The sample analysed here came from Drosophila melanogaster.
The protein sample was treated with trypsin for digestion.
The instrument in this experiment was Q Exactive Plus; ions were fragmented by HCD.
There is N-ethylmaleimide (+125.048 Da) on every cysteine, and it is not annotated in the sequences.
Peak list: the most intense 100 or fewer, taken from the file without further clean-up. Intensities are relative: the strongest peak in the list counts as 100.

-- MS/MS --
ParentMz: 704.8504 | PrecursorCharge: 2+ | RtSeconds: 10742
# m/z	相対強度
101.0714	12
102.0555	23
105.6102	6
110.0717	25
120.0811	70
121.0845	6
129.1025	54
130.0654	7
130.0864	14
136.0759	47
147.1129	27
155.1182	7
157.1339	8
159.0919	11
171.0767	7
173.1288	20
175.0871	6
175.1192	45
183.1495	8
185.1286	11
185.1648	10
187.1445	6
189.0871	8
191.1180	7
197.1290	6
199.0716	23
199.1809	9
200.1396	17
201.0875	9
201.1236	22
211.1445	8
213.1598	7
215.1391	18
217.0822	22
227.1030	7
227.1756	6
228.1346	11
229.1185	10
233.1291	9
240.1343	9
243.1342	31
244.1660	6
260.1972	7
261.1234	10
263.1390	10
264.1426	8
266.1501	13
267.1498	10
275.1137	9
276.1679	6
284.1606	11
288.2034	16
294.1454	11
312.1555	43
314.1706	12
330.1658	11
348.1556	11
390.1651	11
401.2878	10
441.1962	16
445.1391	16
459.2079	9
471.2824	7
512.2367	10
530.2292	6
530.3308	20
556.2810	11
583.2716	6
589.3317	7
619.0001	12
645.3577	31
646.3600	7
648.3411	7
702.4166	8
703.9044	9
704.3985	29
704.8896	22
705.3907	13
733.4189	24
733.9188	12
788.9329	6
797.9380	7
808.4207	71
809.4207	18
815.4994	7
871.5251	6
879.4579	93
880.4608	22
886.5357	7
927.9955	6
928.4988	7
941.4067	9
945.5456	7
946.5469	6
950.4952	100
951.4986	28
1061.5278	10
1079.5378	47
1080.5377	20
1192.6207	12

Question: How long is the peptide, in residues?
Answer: Its length is 12 residues.

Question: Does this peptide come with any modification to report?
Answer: The answer is yes: deamidation on Q4.

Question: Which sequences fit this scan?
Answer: ESLQ[+0.9840]AAYDELLR
Match probability: 99%

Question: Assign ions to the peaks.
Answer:
102.0555 → a1
136.0759 → immonium Y
173.1288 → SL-CO internal
175.1192 → y1
189.0871 → a2
199.0716 → b2-H2O
199.1809 → LL-CO internal
201.0875 → Q[+0.9840]A internal
201.1236 → SL internal
215.1391 → LQ[+0.9840]-CO internal
217.0822 → b2
227.1756 → LL internal
243.1342 → LQ[+0.9840] internal
288.2034 → y2
312.1555 → b3-H2O
314.1706 → LQ[+0.9840]A internal
330.1658 → b3
401.2878 → y3
441.1962 → b4-H2O
459.2079 → b4
512.2367 → b5-H2O
530.3308 → y4
583.2716 → b6-H2O
645.3577 → y5
646.3600 → y5 13C
808.4207 → y6
809.4207 → y6 13C
879.4579 → y7
880.4608 → y7 13C
950.4952 → y8
951.4986 → y8 13C
1061.5278 → y9-H2O
1079.5378 → y9
1080.5377 → y9 13C
1192.6207 → y10

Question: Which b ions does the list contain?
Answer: b2, b3 and b4.